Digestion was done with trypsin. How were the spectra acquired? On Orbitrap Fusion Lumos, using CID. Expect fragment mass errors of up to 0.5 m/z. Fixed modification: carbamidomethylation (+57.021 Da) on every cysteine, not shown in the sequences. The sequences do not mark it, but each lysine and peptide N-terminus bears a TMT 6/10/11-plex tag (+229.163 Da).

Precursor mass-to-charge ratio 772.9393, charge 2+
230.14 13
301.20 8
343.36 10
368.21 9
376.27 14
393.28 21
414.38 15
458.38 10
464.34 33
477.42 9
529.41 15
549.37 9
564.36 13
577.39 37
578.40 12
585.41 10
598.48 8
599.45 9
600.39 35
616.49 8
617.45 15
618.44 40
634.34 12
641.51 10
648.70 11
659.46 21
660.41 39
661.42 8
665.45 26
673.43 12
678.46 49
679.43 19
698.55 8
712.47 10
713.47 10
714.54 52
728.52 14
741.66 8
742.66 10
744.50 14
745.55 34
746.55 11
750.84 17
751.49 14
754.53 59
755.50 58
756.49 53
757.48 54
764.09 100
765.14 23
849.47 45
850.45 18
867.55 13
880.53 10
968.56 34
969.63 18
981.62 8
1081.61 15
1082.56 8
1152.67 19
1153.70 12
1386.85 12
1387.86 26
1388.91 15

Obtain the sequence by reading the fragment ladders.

The 2+ precursor ion, m/z 772.9393, has neutral mass 1543.864 Da.

y ions read from the C-terminal end; the starting point is water plus a proton (19.018):
y1 376.27: +357.25 = K(+229.16)
y2 477.42: +101.15 = T
y3 564.36: +86.94 = S
y4 665.45: +101.09 = T
y(n) 867.55: +202.10 = possibly A + M, or D + S, or T + T (order not shown)
y(n) 968.56: +101.01 = T
y(n) 1081.61: +113.05 = L/I
y(n) 1152.67: +71.06 = A
Last y ion to MH+: 392.20 = Y with the terminal +229.16

b ladder from the N-terminus, baseline proton = 1.007:
b1 393.28: +392.27 = Y with the terminal +229.16
b2 464.34: +71.06 = A
b3 577.39: +113.05 = L/I
b4 678.46: +101.07 = T
b(n) 880.53: +202.07 = possibly A + M, or D + S, or T + T (order not shown)
b(n) 981.62: +101.09 = T
Gap from the last b ion to MH+ - H2O: 545.24 = a gap, not read here

Combined: YALT[202.07 Da]TSTK. These steps give only the mass of each gap. Read L as L or I.

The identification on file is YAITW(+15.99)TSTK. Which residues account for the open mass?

202.07 Da is W(+15.99), whose residues add up to 202.074.
The peptide's calculated mass is 1543.865 Da.

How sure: fairly confident
Identified fragments: 376.27 [y1]; 477.42 [y2]; 564.36 [y3]; 665.45 [y4]; 867.55 [y5]; 968.56 [y6]; 1081.61 [y7]; 1152.67 [y8]; 393.28 [b1]; 464.34 [b2]; 577.39 [b3]; 678.46 [b4]; 880.53 [b5]; 981.62 [b6]; 660.41 [b4-H2O]; 549.37 [a3]; 764.09 [prec-H2O++]; 578.40 [b3 isotope]; 661.42 [b4-H2O isotope]; 679.43 [b4 isotope]; 969.63 [y6 isotope]; 1082.56 [y7 isotope]; 1153.70 [y8 isotope]